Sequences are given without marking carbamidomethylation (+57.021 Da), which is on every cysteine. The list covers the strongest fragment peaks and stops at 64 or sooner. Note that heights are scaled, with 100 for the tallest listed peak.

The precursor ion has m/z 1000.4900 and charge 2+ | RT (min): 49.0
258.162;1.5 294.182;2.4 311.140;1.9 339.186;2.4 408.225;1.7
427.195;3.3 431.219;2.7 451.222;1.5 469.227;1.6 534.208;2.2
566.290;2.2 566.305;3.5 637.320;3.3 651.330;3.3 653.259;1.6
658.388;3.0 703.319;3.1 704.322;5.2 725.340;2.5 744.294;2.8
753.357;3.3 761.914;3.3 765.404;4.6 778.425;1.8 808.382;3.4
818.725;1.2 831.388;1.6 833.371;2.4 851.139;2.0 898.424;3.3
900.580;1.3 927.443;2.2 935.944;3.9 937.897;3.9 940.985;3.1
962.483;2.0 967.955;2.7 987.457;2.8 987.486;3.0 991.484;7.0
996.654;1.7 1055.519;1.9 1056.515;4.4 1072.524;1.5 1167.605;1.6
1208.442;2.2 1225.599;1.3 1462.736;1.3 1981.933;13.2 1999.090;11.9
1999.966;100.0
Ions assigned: y2 (294.18), y3 (408.23), y5 (566.29), y6 (637.32), y7 (765.40), y9 (1056.52), b4 (469.23), b6 (703.32), b7 (831.39), b9 (1072.52), b13^2 (753.36), b16^2 (927.44), prec-H2O^2 (991.48), prec (1999.97)
What it could be: {"IHSMAYQLQYQAASNFK": "near certain"}
Modifications: none | Monoisotopic mass: 1998.9622 Da | Precursor mass error: +1.6 ppm | Matched intensity: 55% | Bond coverage: 12 of 16 | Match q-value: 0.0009 | Order not shown by the fragments: I1-M4, A5-Y6

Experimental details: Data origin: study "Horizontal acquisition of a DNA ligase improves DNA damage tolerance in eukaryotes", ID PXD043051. The sample comes from Adineta vaga. Experimental condition: material: whole animal soluble protein extract. The protease here was trypsin. Spectra from timsTOF Pro.